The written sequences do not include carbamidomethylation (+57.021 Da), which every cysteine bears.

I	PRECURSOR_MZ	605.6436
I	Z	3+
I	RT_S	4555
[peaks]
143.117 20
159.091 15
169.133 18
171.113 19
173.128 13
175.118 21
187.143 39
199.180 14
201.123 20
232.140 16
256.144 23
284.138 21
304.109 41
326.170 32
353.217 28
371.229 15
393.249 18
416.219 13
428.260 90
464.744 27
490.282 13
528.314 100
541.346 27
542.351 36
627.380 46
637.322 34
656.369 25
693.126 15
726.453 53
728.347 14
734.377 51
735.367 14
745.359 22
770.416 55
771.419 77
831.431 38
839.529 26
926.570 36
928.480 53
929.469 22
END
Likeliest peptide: AAPWNSFLPPPPHMPR, probability 90%
Formula: C86H123N23O19S | Explained intensity: 20% | Bond coverage: 5 of 15
Assignments:
imm W: 159.091
y1: 175.118
y7²⁺: 416.219
y8²⁺: 464.744
y5: 637.322
y6: 734.377
y7: 831.431
y8: 928.480

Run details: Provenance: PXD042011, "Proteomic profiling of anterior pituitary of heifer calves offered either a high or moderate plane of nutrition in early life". Species of origin: Bos taurus. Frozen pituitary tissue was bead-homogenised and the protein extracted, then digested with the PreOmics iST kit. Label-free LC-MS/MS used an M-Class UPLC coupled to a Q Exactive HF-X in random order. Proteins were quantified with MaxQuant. Conditions of this sample: material: anterior pituitary; treatment: high plane of nutrition; time: 21 weeks of age. The proteins were cleaved with trypsin. The data were collected using HCD fragmentation.